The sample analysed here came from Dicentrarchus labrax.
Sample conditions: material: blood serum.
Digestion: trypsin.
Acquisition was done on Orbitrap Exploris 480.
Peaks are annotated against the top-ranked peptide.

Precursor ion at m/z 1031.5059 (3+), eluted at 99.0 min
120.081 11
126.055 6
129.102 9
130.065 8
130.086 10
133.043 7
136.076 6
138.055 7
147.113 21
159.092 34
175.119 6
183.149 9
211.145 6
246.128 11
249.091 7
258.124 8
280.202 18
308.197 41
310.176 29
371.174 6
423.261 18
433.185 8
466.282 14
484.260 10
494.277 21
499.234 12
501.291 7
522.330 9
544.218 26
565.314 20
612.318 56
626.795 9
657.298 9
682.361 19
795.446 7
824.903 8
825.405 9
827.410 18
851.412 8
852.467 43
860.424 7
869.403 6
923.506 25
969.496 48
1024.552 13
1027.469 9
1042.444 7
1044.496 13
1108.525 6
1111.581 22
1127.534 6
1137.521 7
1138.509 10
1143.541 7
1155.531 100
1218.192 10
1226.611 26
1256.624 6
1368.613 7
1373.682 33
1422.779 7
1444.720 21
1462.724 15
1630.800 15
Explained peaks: 147.113: y1 +K, 310.176: y2 +Y, 423.261: y3 +L, 522.330: y4 +V, 682.361: y5 +C[+57.0215], 795.446: y6 +L, 852.467: y7 +G, 923.506: y8 +A, 1024.552: y9 +T, 1111.581: y10 +S, 1226.611: y11 +D, 1373.682: y12 +F, 1444.720: y13 +A, 1630.800: y14 +W, 969.496: y17²⁺ +PPI, 211.145: b2 +LP, 484.260: b5 +MAA, 612.318: b6 +Q, 869.403: b8 +PC[+57.0215], 1027.469: b10 +TG, 1155.531: b11 +Q, 1462.724: b14 +PPI, 129.102: y1-H2O, 130.086: y1-NH3, 1137.521: b11-H2O, 1138.509: b11-NH3, 183.149: a2, 1127.534: a11, 258.124: internal WA, 308.197: internal PPI, 371.174: internal PMAA, 494.277: internal PPIW, 499.234: internal PMAAQ, 544.218: internal PC[+57.0215]TGQ, 565.314: internal PPIWA, 120.081: imm F, 133.043: imm C(cam), 136.076: imm Y, 159.092: imm W
Candidates:
1. LPMAAQPC[+57.0215]TGQPPIWAFDSTAGLC[+57.0215]VLYK | almost certain, 99%
Modifications: carbamidomethylation on C8 and carbamidomethylation on C24
Monoisotopic mass: 3091.4970 Da
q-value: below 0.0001
Neutral mass: 3091.496 Da
Residues whose order the peaks leave open: L1-P2, M3-A5, P7-C8, T9-G10, P12-I14